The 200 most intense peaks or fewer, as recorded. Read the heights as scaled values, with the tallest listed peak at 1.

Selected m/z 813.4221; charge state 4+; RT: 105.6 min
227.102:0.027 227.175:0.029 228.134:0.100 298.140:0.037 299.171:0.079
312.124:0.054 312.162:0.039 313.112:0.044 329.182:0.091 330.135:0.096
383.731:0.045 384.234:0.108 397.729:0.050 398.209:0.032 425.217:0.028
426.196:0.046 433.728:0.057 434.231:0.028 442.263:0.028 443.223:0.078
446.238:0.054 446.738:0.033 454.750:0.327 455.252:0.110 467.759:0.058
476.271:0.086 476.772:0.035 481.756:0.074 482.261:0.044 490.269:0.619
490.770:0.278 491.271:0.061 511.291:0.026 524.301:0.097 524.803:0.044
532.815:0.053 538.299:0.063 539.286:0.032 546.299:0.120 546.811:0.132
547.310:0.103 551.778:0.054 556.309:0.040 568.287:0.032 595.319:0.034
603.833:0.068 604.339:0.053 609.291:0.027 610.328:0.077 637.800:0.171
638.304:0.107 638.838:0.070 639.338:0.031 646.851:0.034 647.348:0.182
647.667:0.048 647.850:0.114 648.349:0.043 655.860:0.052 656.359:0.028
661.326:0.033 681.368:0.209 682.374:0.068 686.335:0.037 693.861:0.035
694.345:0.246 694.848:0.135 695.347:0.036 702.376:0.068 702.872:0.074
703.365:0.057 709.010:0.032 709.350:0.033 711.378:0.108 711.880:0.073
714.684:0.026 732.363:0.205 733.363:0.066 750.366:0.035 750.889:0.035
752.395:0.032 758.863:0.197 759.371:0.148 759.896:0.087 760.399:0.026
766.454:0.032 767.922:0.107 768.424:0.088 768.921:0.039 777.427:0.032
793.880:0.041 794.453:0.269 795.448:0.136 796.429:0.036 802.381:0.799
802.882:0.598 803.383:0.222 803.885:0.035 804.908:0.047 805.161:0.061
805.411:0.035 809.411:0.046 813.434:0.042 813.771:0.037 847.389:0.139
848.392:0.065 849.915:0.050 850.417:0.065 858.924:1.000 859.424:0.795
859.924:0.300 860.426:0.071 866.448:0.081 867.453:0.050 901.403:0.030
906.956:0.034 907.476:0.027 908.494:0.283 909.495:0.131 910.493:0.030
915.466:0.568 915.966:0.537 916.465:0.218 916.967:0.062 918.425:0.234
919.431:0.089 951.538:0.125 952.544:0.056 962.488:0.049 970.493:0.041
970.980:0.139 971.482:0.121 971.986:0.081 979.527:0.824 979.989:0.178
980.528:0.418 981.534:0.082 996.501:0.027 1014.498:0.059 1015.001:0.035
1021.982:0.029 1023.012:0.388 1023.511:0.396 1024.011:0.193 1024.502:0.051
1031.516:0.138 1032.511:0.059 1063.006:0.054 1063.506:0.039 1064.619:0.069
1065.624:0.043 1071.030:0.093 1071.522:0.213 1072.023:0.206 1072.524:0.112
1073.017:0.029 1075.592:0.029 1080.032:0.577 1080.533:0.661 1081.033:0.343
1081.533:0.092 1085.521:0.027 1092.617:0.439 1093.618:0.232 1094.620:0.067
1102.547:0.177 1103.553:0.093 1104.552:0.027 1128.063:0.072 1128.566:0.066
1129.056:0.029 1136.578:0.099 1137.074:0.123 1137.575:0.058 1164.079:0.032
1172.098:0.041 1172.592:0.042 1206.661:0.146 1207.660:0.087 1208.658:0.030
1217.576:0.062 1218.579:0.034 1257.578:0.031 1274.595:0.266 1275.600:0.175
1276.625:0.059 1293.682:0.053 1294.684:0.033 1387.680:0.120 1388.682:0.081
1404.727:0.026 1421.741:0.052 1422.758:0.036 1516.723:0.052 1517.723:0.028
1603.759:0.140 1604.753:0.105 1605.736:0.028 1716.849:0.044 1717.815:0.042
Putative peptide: LNRPEALNALNSQLLSELGDALADADRNEK, confident, 99%
Molecular formula: C136H228N42O50
Precursor mass error: +0.1 ppm
Explained intensity: 88%
From protein: enoyl-CoA hydratase (Pden_4513, A1BAN3)
Protein positions: 19-48
Taxon: Paracoccus denitrificans
Measured neutral mass: 3249.659 Da
What each peak is: 858.92 [y16 2+], 979.53 [b9], 802.38 [y15 2+], 859.42 [y16 2+ iso1], 1080.53 [y20 2+ iso1], 490.27 [b9 2+], 802.88 [y15 2+ iso1], 1080.03 [y20 2+], 915.47 [y17 2+], 915.97 [y17 2+ iso1], 1092.62 [b10], 980.53 [b9 iso1], 1023.51 [y19 2+ iso1], 1023.01 [y19 2+], 1081.03 [y20 2+ iso2], 454.75 [b8 2+], 859.92 [y16 2+ iso2], 908.49 [b8], 490.77 [b9 2+ iso1], 794.45 [b7], 1274.60 [y12], 694.35 [y13 2+], 918.43 [y8], 1093.62 [b10 iso1], 803.38 [y15 2+ iso2], 916.47 [y17 2+ iso2], 1071.52 [y20-NH3 2+], 681.37 [b6], 1072.02 [y20-NH3 2+ iso1], 732.36 [y6], 758.86 [y14 2+], 1024.01 [y19 2+ iso2], 647.35 [b12 2+], 1102.55 [y10], 1275.60 [y12 iso1], 637.80 [y12 2+], 759.37 [y14 2+ iso1], 1206.66 [b11], 1603.76 [y15], 970.98 [y18-NH3 2+], 847.39 [y7], 1031.52 [y9], 694.85 [y13 2+ iso1], 546.81 [b10 2+], 909.50 [b8 iso1], 951.54 [a9], 1137.07 [y21 2+ iso1], 971.48 [y18-NH3 2+ iso1], 1387.68 [y13], 546.30 [y4], 647.85 [b12 2+ iso1], 1072.52 [y20-NH3 2+ iso2], 455.25 [b8 2+ iso1], 711.38 [b13 2+], 384.23 [b3], 767.92 [b14 2+], 638.30 [y12 2+ iso1], 1604.75 [y15 iso1], 547.31 [b10 2+ iso1], 228.13 [b2], 1136.58 [y21 2+], 1103.55 [y10 iso1], 1071.03 [y20-H2O 2+], 1081.53 [y20 2+ iso3], 329.18 [SQL internal], 919.43 [y8 iso1], 768.42 [b14 2+ iso1], 1207.66 [b11 iso1], 981.53 [b9 iso2], 1388.68 [y13 iso1], 971.99 [y18-NH3 2+ iso2], 299.17 [ALN internal], 443.22 [LNSQ internal], 610.33 [b5], 702.87 [b13-H2O 2+ iso1], 481.76 [b9-NH3 2+], 711.88 [b13 2+ iso1], 1128.06 [y21-NH3 2+], 860.43 [y16 2+ iso3], 638.84 [b12-NH3 2+], 1064.62 [a10], 702.38 [b13-H2O 2+], 603.83 [b11 2+], 682.37 [b6 iso1], 1094.62 [b10 iso2], 733.36 [y6 iso1], 1128.57 [y21-NH3 2+ iso1], 850.42 [y16-NH3 2+], 848.39 [y7 iso1], 538.30 [b10-NH3 2+], 916.97 [y17 2+ iso3], 1217.58 [y11], 491.27 [b9 2+ iso2], 1032.51 [y9 iso1], 1137.58 [y21 2+ iso2], 952.54 [a9 iso1], 551.78 [y10 2+], 446.24 [b8-NH3 2+], 1293.68 [b12], 604.34 [b11 2+ iso1], 1421.74 [b13], 1516.72 [y14], 397.73 [b7 2+], 849.92 [y16-H2O 2+], 1716.85 [y16], 482.26 [b9-NH3 2+ iso1], 648.35 [b12 2+ iso2], 1065.62 [a10 iso1], 1172.59 [y22 2+ iso1], 1172.10 [y22 2+], 970.49 [y18-H2O 2+], 768.92 [b14 2+ iso2], 298.14 [PEA internal], 695.35 [y13 2+ iso2], 803.89 [y15 2+ iso3], 595.32 [b11-NH3 2+], 906.96 [y17-NH3 2+], 1218.58 [y11 iso1], 661.33 [y5], 1294.68 [b12 iso1], 446.74 [b8-NH3 2+ iso1], 777.43 [b7-NH3], 766.45 [a7], 1257.58 [y12-NH3], 639.34 [b12-NH3 2+ iso1], 910.49 [b8 iso2], 1208.66 [b11 iso2], 901.40 [y8-NH3], 1073.02 [y20-NH3 2+ iso3], 1075.59 [b10-NH3], 227.18 [LL internal], 1517.72 [y14 iso1], 442.26 [SQLL internal], 609.29 [y11 2+], 227.10 [PE internal], 1085.52 [y10-NH3], 1104.55 [y10 iso2], 1404.73 [b13-NH3]

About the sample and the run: Sampled organism(s): Paracoccus denitrificans SD1. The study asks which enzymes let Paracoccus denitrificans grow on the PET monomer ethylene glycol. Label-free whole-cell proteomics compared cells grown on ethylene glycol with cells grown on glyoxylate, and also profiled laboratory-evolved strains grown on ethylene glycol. Sample conditions: material: cells. Enzyme: trypsin. Acquisition details: instrument Orbitrap Exploris 480, fragmentation HCD.